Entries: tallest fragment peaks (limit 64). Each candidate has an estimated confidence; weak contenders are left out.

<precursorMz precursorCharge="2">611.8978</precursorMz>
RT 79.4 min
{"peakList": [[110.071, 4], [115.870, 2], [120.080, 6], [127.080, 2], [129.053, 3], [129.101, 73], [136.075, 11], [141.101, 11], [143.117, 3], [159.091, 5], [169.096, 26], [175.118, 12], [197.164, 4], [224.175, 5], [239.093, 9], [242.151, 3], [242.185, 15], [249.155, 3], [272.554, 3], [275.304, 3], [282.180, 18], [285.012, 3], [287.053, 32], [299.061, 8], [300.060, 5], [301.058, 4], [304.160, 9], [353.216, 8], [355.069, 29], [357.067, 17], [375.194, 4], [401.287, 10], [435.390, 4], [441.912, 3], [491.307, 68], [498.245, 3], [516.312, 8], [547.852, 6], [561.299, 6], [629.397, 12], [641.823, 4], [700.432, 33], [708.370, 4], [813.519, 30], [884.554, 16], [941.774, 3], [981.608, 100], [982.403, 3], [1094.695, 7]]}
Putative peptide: KLPAIALDLLR (near certain)
Formula: C57H103N15O14; Precursor mass error: +0.1 ppm; Intensity explained: 58%; Bonds covered: 9 of 10; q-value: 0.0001; Species: Homo sapiens; Residues the ladder does not order: none
Assigned peaks: y1 (175.118), y3 (401.287), y4 (516.312), y5 (629.397), y6 (700.432), y7 (813.519), y8 (884.554), y9 (981.608), y9++ (491.307), y10 (1094.695), y10++ (547.852), b2 (242.185), b2-H2O (224.175), int. PA-CO (141.101), int. PA (169.096), int. LPA (282.180), int. PAIA (353.216)

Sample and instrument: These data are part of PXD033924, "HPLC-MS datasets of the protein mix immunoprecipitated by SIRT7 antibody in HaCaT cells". In terms of species, the sample is from Homo sapiens. The study asks which proteins interact with the deacetylase SIRT7 in human keratinocytes, as part of work on how resveratrol protects skin from radiation injury. SIRT7 was immunoprecipitated from HaCaT cells without irradiation or after 8 Gy X-ray irradiation, and the co-precipitated proteins were identified by LC-MS/MS. The sample: strain: HaCaT; material: keratinocyte cell lysate; medium: DMEM with 10% fetal bovine serum. The digest was prepared with trypsin. Instrument: Orbitrap Fusion (fragmentation by HCD).